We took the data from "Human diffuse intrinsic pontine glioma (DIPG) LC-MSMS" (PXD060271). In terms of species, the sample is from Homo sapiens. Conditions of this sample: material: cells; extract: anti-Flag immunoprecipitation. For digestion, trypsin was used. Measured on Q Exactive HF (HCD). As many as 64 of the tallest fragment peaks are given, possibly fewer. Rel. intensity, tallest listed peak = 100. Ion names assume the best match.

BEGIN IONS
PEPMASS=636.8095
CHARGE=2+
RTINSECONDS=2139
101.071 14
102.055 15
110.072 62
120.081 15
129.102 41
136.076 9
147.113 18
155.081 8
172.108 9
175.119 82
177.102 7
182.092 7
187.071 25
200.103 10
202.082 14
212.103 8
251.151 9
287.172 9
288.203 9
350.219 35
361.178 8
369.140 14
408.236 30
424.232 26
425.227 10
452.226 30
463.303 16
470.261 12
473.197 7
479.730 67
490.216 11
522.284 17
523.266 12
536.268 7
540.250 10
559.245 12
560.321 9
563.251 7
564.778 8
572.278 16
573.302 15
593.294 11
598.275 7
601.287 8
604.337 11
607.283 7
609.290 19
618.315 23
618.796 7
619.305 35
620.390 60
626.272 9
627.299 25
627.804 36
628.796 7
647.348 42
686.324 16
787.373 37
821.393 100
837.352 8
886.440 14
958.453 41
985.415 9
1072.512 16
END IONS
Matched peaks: H immonium at 110.072 | y1 at 175.119 | b3 at 202.082 | internal LH at 251.151 | y2 at 288.203 | a5 at 424.232 | b5 at 452.226 | y8++ at 479.730 | y9++ at 536.268 | y5 at 560.321 | y10++ at 564.778 | y11++ at 593.294 | a6 at 598.275 | b6 at 626.272 | parent-H2O++ at 627.804 | y6 at 647.348 | y7 at 821.393 | y8 at 958.453 | b10 at 985.415
Peptide candidates:
- SGGLHC(+71.04)SSNAIR (0.90)
Chemical formula: C50H85N19O18S
Theoretical neutral mass: 1271.6041 Da
Precursor error: +0.3 ppm
Intensity explained: 45%
Backbone bonds with an ion: 9 of 11
Source protein: WASH complex subunit 4 (WASHC4, Q2M389)
Location: 931-942
Order not fixed by the main ion series: S8-A10